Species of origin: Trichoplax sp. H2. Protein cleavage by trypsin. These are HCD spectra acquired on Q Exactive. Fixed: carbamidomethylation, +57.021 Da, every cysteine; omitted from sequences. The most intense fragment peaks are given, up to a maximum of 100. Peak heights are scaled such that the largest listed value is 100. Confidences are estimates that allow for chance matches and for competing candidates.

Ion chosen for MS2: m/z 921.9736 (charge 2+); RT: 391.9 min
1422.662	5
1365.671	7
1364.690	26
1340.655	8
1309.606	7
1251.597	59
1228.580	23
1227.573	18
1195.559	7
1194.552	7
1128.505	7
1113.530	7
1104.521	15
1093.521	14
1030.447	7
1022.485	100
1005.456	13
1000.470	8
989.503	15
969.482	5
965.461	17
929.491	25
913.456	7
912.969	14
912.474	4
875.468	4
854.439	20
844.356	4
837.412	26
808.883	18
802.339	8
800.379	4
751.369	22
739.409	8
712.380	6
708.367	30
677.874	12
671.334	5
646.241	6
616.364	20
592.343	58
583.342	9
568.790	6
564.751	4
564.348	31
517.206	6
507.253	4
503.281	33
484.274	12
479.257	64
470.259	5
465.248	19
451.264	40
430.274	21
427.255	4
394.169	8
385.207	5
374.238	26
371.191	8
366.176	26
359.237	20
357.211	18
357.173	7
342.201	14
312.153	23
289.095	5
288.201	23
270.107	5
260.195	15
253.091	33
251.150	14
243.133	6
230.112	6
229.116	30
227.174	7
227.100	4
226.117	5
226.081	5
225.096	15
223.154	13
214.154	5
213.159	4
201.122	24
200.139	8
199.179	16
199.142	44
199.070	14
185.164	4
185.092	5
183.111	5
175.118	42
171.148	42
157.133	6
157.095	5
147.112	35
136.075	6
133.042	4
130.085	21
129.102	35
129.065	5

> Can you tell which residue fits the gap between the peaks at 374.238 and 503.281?
The interval measures 129.043 and matches glutamate (E), residue mass 129.043.

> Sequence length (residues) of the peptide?
Length: 15 residues.

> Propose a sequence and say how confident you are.
LIDHIFDNCVIENIK - very high

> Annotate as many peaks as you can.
[(147.112, "y1 +K"), (260.195, "y2 +I"), (374.238, "y3 +N"), (503.281, "y4 +E"), (616.364, "y5 +I"), (875.468, "y7 +CV"), (989.503, "y8 +N"), (1104.521, "y9 +D"), (1251.597, "y10 +F"), (1364.690, "y11 +I"), (751.369, "y12(2+) +H"), (808.883, "y13(2+) +D"), (227.174, "b2 +LI"), (342.201, "b3 +D"), (479.257, "b4 +H"), (592.343, "b5 +I"), (739.409, "b6 +F"), (854.439, "b7 +D"), (1128.505, "b9 +NC"), (564.751, "b9(2+)"), (1227.573, "b10 +V"), (1340.655, "b11 +I"), (129.102, "y1-H2O"), (130.085, "y1-NH3"), (357.211, "y3-NH3"), (800.379, "y13-NH3(2+)"), (199.179, "a2"), (451.264, "a4"), (564.348, "a5"), (912.969, "precursor-H2O(2+)"), (913.456, "precursor-NH3(2+)"), (357.173, "internal-IEN"), (366.176, "internal-IDH"), (470.259, "internal-IENI"), (133.042, "imm(C(cam))")]
Further peaks fit a co-eluting peptide: VVLDGVECQIDILDTAGQEDYAAIR, 3+, precursor 921.79. Ions: y1 175.118, b2 199.142, y2 288.201, y3 359.237, b4 427.255, y4 430.274, b5 484.274, b6 583.342, y6 708.367, b7 712.380, y8 965.461, b9 1000.470, y9 1022.485, y10 1093.521, b11 1228.580